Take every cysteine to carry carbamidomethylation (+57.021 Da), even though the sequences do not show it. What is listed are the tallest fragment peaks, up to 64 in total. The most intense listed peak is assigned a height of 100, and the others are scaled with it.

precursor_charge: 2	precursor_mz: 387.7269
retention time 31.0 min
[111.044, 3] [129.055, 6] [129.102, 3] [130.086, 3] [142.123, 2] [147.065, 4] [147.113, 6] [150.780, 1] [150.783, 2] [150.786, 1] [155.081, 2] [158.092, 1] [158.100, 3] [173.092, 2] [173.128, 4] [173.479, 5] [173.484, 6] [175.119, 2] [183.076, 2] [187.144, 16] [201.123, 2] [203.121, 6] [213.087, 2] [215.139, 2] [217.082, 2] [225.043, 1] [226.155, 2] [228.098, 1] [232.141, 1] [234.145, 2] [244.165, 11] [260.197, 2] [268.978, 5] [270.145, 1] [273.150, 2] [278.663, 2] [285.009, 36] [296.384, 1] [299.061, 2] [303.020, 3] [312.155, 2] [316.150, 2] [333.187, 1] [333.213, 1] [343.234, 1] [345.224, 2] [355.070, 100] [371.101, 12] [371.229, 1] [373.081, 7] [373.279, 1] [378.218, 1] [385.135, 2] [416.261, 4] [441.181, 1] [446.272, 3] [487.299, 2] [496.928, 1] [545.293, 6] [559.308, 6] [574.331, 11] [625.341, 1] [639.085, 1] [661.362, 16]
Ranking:
1. ISSAALGR (90%)
Molecular formula: C32H59N11O11
Precursor error: -0.4 ppm
Matched intensity: 14%
Bond coverage: 7 of 7
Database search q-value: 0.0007
Protein: Chalcone-flavonone isomerase family protein (CHLRE_12g517100v5, A0A2K3D3T8)
Neutral mass: 773.439 Da
Peak identities: y7 (661.362), y6 (574.331), y4 (416.261), a2 (173.128), y5 (487.299), y3 (345.224), y1 (175.119), b2 (201.123), y6-H2O++ (278.663), y1-NH3 (158.092), y2 (232.141), b3-H2O (270.145)

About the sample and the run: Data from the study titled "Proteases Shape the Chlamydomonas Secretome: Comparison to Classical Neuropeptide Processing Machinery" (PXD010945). Taxon: Chlamydomonas reinhardtii. Sample conditions: material: soluble secretome of mating gametes; extract: SDS-PAGE gel slice, tryptic digest. Digestion: trypsin. Fragment spectra were generated by HCD and measured on Orbitrap Fusion.